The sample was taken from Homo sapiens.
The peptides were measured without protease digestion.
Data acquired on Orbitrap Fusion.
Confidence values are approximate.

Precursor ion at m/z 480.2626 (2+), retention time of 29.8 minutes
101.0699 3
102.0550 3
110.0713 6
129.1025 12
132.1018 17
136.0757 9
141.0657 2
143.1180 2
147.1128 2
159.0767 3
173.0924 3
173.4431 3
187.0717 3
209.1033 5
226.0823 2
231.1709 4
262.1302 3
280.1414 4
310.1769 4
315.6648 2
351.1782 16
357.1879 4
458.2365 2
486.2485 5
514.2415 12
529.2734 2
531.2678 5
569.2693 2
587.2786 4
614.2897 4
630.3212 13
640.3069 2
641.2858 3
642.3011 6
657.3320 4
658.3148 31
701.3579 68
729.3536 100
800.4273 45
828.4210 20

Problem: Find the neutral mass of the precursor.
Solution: 958.511 Da. Working: subtract the proton mass 1.00728 from the m/z, then multiply by 2.

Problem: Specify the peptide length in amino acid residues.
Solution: 9 residues in total.

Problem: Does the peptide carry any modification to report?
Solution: No modifications to list.

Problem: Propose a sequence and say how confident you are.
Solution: AERETAAVI (prob. 0.99)

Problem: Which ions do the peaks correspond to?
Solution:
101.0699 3 ?
102.0550 3 imm E
110.0713 6 ?
129.1025 12 ?
132.1018 17 y1
136.0757 9 ?
141.0657 2 ?
143.1180 2 ?
147.1128 2 ?
159.0767 3 ?
173.0924 3 a2
173.4431 3 ?
187.0717 3 ?
209.1033 5 ?
226.0823 2 ?
231.1709 4 y2
262.1302 3 ?
280.1414 4 ?
310.1769 4 ?
315.6648 2 ?
351.1782 16 ?
357.1879 4 b3
458.2365 2 internal-RETA
486.2485 5 ?
514.2415 12 ?
529.2734 2 ?
531.2678 5 ?
569.2693 2 b5-H2O
587.2786 4 b5
614.2897 4 ?
630.3212 13 a6
640.3069 2 b6-H2O
641.2858 3 b6-NH3
642.3011 6 ?
657.3320 4 ?
658.3148 31 b6
701.3579 68 a7
729.3536 100 b7
800.4273 45 a8
828.4210 20 b8